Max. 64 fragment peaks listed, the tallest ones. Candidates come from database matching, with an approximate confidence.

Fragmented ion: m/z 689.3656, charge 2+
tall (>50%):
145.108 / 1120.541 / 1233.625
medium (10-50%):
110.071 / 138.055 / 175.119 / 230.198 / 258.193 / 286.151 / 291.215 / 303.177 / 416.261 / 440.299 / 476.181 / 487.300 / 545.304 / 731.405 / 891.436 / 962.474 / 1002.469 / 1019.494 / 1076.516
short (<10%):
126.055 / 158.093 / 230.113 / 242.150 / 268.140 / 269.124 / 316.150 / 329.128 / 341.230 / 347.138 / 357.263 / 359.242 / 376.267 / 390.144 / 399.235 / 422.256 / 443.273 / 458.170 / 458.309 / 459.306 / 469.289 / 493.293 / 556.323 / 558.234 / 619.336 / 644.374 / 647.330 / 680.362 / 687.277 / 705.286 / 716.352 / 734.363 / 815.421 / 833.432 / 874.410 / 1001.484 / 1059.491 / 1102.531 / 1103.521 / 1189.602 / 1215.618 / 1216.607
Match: [+144.1021]-ITQC[+57.0215]SVEIQR
Match confidence: secure
Mods: an iTRAQ 4-plex tag on the N-terminus and carbamidomethylation on C4
Elemental formula: C54[13C]3H100N17[15N]O19S
Cleavages seen: 9 of 9
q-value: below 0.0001
Residues whose order the peaks leave open: none
Matched peaks: 145.11: tag ion; 158.09: y1-17; 175.12: y1; 230.11: internal-TQ; 230.20: a1; 242.15: internal-IQ; 258.19: b1; 286.15: y2-17; 303.18: y2; 316.15: internal-SVE; 329.13: internal-C[+57.0215]SV-18; 341.23: b2-18; 347.14: internal-C[+57.0215]SV; 359.24: b2; 390.14: internal-TQC[+57.0215]; 399.24: y3-17; 416.26: y3; 459.31: a3; 469.29: b3-18; 476.18: internal-C[+57.0215]SVE; 487.30: b3; 545.30: y4; 619.34: a4; 644.37: y5; 647.33: b4; 680.36: precursor-18^2; 716.35: b5-18; 731.41: y6; 734.36: b5; 815.42: b6-18; 833.43: b6; 874.41: y7-17; 891.44: y7; 962.47: b7; 1001.48: y8-18; 1002.47: y8-17; 1019.49: y8; 1102.53: y9-18; 1103.52: y9-17; 1120.54: y9

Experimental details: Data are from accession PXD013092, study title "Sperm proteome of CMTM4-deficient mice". Source species: Mus musculus. Conditions of this sample: material: sperm; itraq mix: Cmtm4 knockout and wild type. Protease: trypsin. Instrument used: Q Exactive.